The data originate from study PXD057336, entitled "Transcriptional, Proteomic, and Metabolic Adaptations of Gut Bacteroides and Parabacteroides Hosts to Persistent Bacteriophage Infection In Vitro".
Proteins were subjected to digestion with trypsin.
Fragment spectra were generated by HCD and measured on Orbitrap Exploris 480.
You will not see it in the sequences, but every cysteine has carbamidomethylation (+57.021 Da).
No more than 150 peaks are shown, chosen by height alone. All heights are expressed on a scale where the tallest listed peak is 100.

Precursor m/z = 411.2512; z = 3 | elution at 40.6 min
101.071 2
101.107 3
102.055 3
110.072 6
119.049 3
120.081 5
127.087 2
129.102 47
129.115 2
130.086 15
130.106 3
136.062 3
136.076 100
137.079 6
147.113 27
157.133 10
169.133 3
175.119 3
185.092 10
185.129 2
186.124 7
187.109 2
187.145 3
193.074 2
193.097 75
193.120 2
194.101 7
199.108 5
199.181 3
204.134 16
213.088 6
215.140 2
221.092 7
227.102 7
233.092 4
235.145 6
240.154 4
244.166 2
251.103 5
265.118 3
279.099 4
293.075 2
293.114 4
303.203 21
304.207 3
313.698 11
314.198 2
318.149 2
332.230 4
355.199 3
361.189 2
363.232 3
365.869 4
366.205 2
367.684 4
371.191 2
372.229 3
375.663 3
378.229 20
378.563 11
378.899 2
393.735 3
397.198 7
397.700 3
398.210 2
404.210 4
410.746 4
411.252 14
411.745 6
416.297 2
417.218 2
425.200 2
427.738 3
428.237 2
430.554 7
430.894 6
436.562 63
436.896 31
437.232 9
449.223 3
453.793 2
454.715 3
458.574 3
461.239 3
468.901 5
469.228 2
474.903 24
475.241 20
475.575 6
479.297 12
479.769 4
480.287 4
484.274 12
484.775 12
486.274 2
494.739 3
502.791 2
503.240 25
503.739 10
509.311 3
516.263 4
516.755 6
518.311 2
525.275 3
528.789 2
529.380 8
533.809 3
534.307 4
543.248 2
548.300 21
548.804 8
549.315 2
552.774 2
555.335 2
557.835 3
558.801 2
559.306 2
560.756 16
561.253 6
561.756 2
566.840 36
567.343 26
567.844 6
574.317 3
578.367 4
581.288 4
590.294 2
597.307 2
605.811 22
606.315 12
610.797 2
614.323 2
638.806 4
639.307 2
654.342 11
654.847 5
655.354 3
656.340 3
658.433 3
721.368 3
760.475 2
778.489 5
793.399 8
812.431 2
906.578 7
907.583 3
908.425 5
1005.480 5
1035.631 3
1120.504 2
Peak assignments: 147.113 (y1), 332.230 (y3), 479.297 (y4), 240.154 (y4²⁺), 578.367 (y5), 778.489 (y7), 906.578 (y8), 453.793 (y8²⁺), 1035.631 (y9), 518.311 (y9²⁺), 566.840 (y10²⁺), 378.229 (y10³⁺), 129.102 (y1-H2O), 130.086 (y1-NH3), 760.475 (y7-H2O), 509.311 (y9-H2O²⁺), 557.835 (y10-H2O²⁺), 169.133 (a2), 411.252 (parent³⁺), 101.107 (K immonium), 102.055 (E immonium), 120.081 (F immonium), 130.106 (y1-H2O+i), 378.563 (y10³⁺+i), 378.899 (y10³⁺+2i), 567.343 (y10²⁺+i), 567.844 (y10²⁺+2i), 907.583 (y8+i)
Shortlist:
1. VPEKSLVFGKK [probable]
2. VPEKSLVFKGK [outside chance]
The order of two neighbouring residues is in doubt.
Modifications: none
Monoisotopic mass: 1230.7336 Da
Species: Bacteroides intestinalis
Precursor neutral mass: 1230.732 Da
Order not fixed by the main ion series: S5-L6, G9-K10